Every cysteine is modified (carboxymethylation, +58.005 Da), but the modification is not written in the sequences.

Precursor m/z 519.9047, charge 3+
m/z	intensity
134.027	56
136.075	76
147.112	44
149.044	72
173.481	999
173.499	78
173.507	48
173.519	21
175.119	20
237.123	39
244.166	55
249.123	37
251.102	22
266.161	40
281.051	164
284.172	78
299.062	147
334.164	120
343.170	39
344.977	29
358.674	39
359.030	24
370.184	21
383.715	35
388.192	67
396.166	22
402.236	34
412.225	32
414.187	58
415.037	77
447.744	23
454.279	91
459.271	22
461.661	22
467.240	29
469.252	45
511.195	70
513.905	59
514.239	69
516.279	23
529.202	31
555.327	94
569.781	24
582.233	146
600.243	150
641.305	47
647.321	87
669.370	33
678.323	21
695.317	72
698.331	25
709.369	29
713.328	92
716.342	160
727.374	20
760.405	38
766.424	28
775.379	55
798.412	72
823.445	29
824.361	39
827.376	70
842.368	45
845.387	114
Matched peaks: 147.112 -> y1, 284.172 -> y2, 454.279 -> y4, 555.327 -> y5, 716.342 -> y6, 358.674 -> y6++, 845.387 -> y7, 641.305 -> y11++, 529.202 -> b4, 600.243 -> b5, 713.328 -> b6, 842.368 -> b7, 266.161 -> y2-H2O, 698.331 -> y6-H2O, 827.376 -> y7-H2O, 414.187 -> y7-H2O++, 396.166 -> b3-H2O, 511.195 -> b4-H2O, 582.233 -> b5-H2O, 695.317 -> b6-H2O, 824.361 -> b7-H2O, 249.123 -> a2, 513.905 -> parent-H2O+++, 514.239 -> parent-H2O+++ M+1
Peptide call: EFHDAIECTGIHK
Reliability: very high
Alternative assignments: nothing close
Modifications: only the fixed ones
Formula: C67H100N18O23S
Precursor mass error: -0.4 ppm
Bond coverage: 9 of 12
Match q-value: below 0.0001
Precursor neutral mass: 1556.692 Da

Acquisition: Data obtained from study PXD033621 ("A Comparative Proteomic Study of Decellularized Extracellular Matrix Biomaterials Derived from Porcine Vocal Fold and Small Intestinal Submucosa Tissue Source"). The sample analysed here came from Sus scrofa. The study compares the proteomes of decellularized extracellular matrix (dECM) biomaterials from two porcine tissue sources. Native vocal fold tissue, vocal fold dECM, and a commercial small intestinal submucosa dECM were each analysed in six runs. Vocal fold dECM made by NaCl lysis, nuclease and isopropanol washes, then cryomilling. Lysates run as a single stacking gel band, reduced with DTT, alkylated with iodoacetic acid, trypsin digested. Nano-LC C18 3 h gradient, Orbitrap Fusion, HCD top speed. Sample conditions: material: vocal fold; treatment: native (not decellularized). Proteins were cut into peptides with trypsin. The experiment used Orbitrap Fusion as its mass spectrometer.